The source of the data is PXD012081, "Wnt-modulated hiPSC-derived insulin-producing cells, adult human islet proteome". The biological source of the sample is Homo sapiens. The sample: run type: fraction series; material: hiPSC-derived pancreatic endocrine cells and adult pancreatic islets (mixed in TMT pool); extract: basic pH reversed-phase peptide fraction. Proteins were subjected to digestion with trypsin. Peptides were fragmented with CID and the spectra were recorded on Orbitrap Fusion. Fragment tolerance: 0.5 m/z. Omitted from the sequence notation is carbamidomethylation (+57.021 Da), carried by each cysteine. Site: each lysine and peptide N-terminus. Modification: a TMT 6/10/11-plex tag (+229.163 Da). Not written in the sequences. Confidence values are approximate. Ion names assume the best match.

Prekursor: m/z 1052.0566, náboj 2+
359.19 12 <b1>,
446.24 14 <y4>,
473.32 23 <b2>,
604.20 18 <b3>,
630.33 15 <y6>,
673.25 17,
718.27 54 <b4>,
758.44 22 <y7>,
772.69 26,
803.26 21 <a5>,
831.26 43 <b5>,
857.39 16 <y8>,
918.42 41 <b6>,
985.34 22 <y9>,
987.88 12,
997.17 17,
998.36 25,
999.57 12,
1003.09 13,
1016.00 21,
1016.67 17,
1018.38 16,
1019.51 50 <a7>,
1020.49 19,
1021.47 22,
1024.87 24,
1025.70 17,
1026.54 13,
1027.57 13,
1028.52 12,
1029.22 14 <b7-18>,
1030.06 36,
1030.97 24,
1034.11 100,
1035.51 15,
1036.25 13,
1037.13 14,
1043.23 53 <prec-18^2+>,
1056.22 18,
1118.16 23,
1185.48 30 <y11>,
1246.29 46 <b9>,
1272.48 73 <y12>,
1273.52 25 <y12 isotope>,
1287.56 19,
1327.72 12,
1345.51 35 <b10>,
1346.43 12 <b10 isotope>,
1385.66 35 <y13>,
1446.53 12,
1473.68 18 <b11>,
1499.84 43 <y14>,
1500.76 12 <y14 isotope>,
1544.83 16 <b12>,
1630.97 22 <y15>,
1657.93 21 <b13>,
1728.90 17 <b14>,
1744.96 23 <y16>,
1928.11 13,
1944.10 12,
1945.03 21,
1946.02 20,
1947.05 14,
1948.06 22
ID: ENMNLSEAQVQALALSR (99%)
Modified residues: only the fixed ones; Elemental formula: C85[13C]4H152N25[15N]O30S; Error: -0.3 ppm; Intensity explained: 55%; Protein match: Transcriptional regulator ATRX (ATRX, P46100); Position in protein: 2360-2376; Order not shown by the fragments: E7-A8, L15-R17